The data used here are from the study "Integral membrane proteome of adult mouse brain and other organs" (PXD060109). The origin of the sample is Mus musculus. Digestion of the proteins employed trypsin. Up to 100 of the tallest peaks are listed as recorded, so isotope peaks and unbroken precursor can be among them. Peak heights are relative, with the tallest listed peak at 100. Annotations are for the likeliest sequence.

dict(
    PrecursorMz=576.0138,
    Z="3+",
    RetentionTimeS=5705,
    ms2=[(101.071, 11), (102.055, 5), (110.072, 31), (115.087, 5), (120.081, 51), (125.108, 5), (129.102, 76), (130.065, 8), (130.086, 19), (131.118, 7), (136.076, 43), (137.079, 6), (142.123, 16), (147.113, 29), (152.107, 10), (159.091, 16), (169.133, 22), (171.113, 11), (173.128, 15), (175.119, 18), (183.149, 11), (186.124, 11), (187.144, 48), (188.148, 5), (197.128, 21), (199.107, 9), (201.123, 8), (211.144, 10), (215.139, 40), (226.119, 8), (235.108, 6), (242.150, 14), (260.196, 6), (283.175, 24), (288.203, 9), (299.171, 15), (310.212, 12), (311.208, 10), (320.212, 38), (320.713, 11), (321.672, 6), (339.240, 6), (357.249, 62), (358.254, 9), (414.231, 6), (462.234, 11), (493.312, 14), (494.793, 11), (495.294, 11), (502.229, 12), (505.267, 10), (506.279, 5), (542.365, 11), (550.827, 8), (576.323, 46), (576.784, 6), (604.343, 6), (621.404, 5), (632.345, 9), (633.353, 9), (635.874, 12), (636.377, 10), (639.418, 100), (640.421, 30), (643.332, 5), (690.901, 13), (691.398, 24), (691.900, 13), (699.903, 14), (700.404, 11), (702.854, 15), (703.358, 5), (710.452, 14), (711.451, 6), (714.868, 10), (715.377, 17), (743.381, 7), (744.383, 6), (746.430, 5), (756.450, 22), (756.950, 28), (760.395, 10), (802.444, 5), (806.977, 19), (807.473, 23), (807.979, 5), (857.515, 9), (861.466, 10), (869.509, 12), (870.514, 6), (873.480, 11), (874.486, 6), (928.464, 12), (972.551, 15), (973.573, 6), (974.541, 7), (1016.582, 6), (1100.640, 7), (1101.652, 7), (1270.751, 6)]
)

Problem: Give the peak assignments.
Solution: 147.113 is y1, 260.196 is y2, 357.249 is y3, 542.365 is y5, 639.418 is y6, 320.212 is y6^2, 710.452 is y7, 857.515 is y8, 972.551 is y9, 1100.640 is y10, 550.827 is y10^2, 1270.751 is y12, 635.874 is y12^2, 699.903 is y13^2, 756.450 is y14^2, 806.977 is y15^2, 215.139 is b2, 869.509 is b8, 1016.582 is b9, 129.102 is y1-H2O, 130.086 is y1-NH3, 339.240 is y3-H2O, 690.901 is y13-H2O^2, 691.398 is y13-NH3^2, 197.128 is b2-H2O, 310.212 is b3-H2O, 187.144 is a2, 171.113 is internal GL, 183.149 is internal PL-CO, 186.124 is internal GK, 211.144 is internal PL, 226.119 is internal APG, 242.150 is internal IQ, 283.175 is internal PGK, 299.171 is internal IQG, 414.231 is internal GLKD, 462.234 is internal KDFA, 493.312 is internal PGKPL, 101.071 is Q immonium, 120.081 is F immonium, 188.148 is a2 iso1, 320.713 is y6^2 iso1, 358.254 is y3 iso1, 636.377 is y12^2 iso1, 640.421 is y6 iso1, 691.900 is y13-NH3^2 iso1, 700.404 is y13^2 iso1, 711.451 is y7 iso1, 756.950 is y14^2 iso1, 807.473 is y15^2 iso1, 807.979 is y15^2 iso2, 870.514 is b8 iso1, 1101.652 is y10 iso1

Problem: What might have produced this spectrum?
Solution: LTIQGLKDFAPGKPLK
Estimated confidence: very strong

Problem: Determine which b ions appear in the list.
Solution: b2, b8 and b9.

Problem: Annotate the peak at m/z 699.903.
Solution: At m/z 699.903: y13^2, corresponding to the last 13 residues (QGLKDFAPGKPLK), charge 2+.

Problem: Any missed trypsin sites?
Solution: Total missed: 1 (after K7).

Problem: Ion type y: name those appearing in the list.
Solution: y1, y2, y3, y5, y6, y7, y8, y9, y10, y12, y13, y14 and y15.